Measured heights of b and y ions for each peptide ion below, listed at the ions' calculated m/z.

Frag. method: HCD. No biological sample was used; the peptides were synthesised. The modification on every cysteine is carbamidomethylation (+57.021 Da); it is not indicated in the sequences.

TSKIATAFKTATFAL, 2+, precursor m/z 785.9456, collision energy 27
132.102 / 7.7 [y(1)]
189.087 / 8.6 [b(2)]
203.139 / 23.4 [y(2)]
317.182 / 59.9 [b(3)]
350.207 / 13.6 [y(3)]
430.266 / 100.0 [b(4)]
451.255 / 7.2 [y(4)]
501.303 / 61.9 [b(5)]
522.292 / 2.9 [y(5)]
525.303 / 1.7 [b(10)^2+]
560.822 / 7.6 [b(11)^2+]
602.351 / 42.0 [b(6)]
611.346 / 13.4 [b(12)^2+]
623.340 / 5.2 [y(6)]
673.388 / 27.9 [b(7)]
684.880 / 34.1 [b(13)^2+]
691.906 / 36.3 [y(13)^2+]
720.398 / 65.0 [b(14)^2+]
735.422 / 6.9 [y(14)^2+]
751.435 / 20.4 [y(7)]
820.456 / 31.3 [b(8)]
898.503 / 31.8 [y(8)]
948.551 / 11.8 [b(9)]
969.540 / 26.4 [y(9)]
1049.599 / 6.6 [b(10)]
1070.588 / 45.6 [y(10)]
1120.636 / 12.7 [b(11)]
1141.625 / 76.4 [y(11)]
1221.684 / 14.7 [b(12)]
1254.709 / 34.1 [y(12)]
1368.752 / 6.8 [b(13)]
1382.804 / 2.3 [y(13)]
1439.789 / 2.9 [b(14)]

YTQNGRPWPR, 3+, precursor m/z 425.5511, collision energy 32
175.119 / 29.4 [y(1)]
265.118 / 6.3 [b(2)]
272.172 / 7.4 [y(2)]
278.156 / 3.2 [y(4)^2+]
384.717 / 8.8 [y(6)^2+]
441.738 / 21.6 [y(7)^2+]
505.768 / 59.7 [y(8)^2+]
555.304 / 24.7 [y(4)]
556.291 / 100.0 [y(9)^2+]
720.342 / 1.8 [b(6)]

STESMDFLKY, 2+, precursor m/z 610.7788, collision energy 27
182.081 / 25.3 [y(1)]
189.087 / 55.3 [b(2)]
310.176 / 54.9 [y(2)]
318.130 / 7.5 [b(3)]
405.162 / 7.3 [b(4)]
423.260 / 12.4 [y(3)]
516.739 / 2.1 [y(8)^2+]
520.242 / 1.4 [b(9)^2+]
567.263 / 5.5 [y(9)^2+]
570.329 / 14.4 [y(4)]
651.229 / 4.8 [b(6)]
685.356 / 23.1 [y(5)]
798.297 / 4.7 [b(7)]
816.396 / 21.6 [y(6)]
903.428 / 81.7 [y(7)]
911.382 / 8.6 [b(8)]
1032.471 / 100.0 [y(8)]
1133.518 / 3.7 [y(9)]

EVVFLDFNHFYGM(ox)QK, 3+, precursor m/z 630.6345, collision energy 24
147.113 / 4.0 [y(1)]
229.118 / 23.3 [b(2)]
275.171 / 1.5 [y(2)]
328.187 / 6.9 [b(3)]
463.713 / 2.9 [y(7)^2+]
475.255 / 1.6 [b(4)]
479.228 / 4.4 [y(4)]
520.735 / 4.7 [y(8)^2+]
594.269 / 10.5 [y(9)^2+]
642.292 / 4.1 [y(5)]
651.782 / 64.1 [y(10)^2+]
708.324 / 92.0 [y(11)^2+]
781.858 / 100.0 [y(12)^2+]
789.360 / 5.4 [y(6)]
831.393 / 58.2 [y(13)^2+]
880.927 / 1.5 [y(14)^2+]
926.419 / 2.8 [y(7)]
1040.462 / 1.2 [y(8)]
1187.530 / 1.4 [y(9)]
1302.557 / 1.5 [y(10)]
1415.641 / 1.6 [y(11)]

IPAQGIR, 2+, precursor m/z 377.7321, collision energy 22
175.119 / 0.9 [y(1)]
211.144 / 3.1 [b(2)]
237.145 / 0.1 [y(4)^2+]
272.664 / 0.5 [y(5)^2+]
282.181 / 0.6 [b(3)]
321.190 / 100.0 [y(6)^2+]
345.224 / 2.8 [y(3)]
410.240 / 0.2 [b(4)]
467.261 / 0.1 [b(5)]
473.283 / 5.4 [y(4)]
544.320 / 15.4 [y(5)]
641.373 / 24.9 [y(6)]

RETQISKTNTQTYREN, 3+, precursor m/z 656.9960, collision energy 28
133.061 / 7.9 [y(1)]
258.132 / 4.7 [b(4)^2+]
286.151 / 6.2 [b(2)]
358.190 / 8.8 [b(6)^2+]
387.199 / 4.9 [b(3)]
418.204 / 17.2 [y(3)]
422.238 / 10.4 [b(7)^2+]
456.215 / 9.6 [y(7)^2+]
472.762 / 52.2 [b(8)^2+]
515.257 / 31.1 [b(4)]
529.783 / 46.0 [b(9)^2+]
563.760 / 20.5 [y(9)^2+]
580.307 / 16.8 [b(10)^2+]
581.268 / 37.8 [y(4)]
627.807 / 25.5 [y(10)^2+]
628.341 / 83.5 [b(5)]
644.336 / 26.1 [b(11)^2+]
671.323 / 21.4 [y(11)^2+]
682.315 / 100.0 [y(5)]
694.860 / 12.6 [b(12)^2+]
715.373 / 76.6 [b(6)]
776.392 / 9.2 [b(13)^2+]
810.374 / 56.5 [y(6)]
842.418 / 4.0 [y(14)^2+]
843.468 / 54.7 [b(7)]
854.442 / 4.4 [b(14)^2+]
906.940 / 6.3 [y(15)^2+]
911.422 / 47.9 [y(7)]
918.964 / 6.9 [b(15)^2+]
944.516 / 7.3 [b(8)]
1025.465 / 39.6 [y(8)]
1126.512 / 37.2 [y(9)]
1341.639 / 3.4 [y(11)]

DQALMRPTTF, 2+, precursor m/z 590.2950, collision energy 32
166.086 / 99.2 [y(1)]
244.093 / 92.8 [b(2)]
267.134 / 9.7 [y(2)]
315.130 / 51.6 [b(3)]
428.214 / 7.6 [b(4)]
465.234 / 11.4 [y(4)]
621.336 / 26.9 [y(5)]
715.356 / 13.5 [b(6)]
752.376 / 78.7 [y(6)]
865.460 / 60.1 [y(7)]
936.497 / 100.0 [y(8)]
1014.504 / 8.6 [b(9)]

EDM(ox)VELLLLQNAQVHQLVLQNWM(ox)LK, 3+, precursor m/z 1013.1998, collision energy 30
260.197 / 11.9 [y(2)]
392.112 / 69.4 [b(3)]
491.181 / 24.9 [b(4)]
733.307 / 20.6 [b(6)]
846.391 / 22.2 [b(7)]
948.497 / 24.4 [y(7)]
983.520 / 59.2 [y(16)^2+]
1040.062 / 84.9 [y(17)^2+]
1096.604 / 100.0 [y(18)^2+]
1153.146 / 56.2 [y(19)^2+]
1209.688 / 28.3 [y(20)^2+]
1274.209 / 27.1 [y(21)^2+]